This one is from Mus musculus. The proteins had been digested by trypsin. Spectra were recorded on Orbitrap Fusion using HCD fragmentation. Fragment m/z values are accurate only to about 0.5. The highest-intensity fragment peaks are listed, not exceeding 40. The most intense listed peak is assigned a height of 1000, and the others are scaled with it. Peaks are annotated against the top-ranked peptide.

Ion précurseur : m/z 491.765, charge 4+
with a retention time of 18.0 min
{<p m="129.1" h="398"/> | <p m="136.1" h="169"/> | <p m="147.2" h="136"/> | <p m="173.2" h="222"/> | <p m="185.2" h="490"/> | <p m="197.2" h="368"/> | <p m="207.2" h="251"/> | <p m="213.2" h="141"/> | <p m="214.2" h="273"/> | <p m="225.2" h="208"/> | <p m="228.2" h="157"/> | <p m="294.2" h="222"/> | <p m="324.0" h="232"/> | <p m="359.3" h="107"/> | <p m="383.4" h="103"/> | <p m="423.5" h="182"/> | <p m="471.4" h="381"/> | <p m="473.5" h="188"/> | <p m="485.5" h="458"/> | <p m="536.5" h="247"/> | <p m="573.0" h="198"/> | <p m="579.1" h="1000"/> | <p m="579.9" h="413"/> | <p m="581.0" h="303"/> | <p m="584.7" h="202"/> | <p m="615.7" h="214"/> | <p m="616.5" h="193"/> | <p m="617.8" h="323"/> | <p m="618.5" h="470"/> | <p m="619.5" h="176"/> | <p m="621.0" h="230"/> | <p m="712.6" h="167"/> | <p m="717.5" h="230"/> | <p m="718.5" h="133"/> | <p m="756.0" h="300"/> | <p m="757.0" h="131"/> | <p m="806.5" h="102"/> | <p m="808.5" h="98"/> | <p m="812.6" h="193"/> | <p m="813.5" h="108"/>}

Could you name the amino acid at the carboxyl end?
Lysine, symbol K.

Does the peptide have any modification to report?
None.

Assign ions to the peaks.
147.2 y1, 618.5 y5, 359.3 y6 2+, 471.4 y8 2+, 712.6 y12 2+, 756.0 y13 2+, 812.6 y14 2+, 617.8 y16 3+, 213.2 b2, 129.1 y1-H2O, 228.2 y2-H2O, 185.2 a2, 717.5 y6 or b13 2+, 619.5 y5 isotope

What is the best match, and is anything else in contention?
IVQLSHVMDSHVSERVK (confidence 0.99)

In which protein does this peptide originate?
Pleckstrin homology domain-containing family G member 3 (Plekhg3, Q4VAC9), residues 1027 to 1043.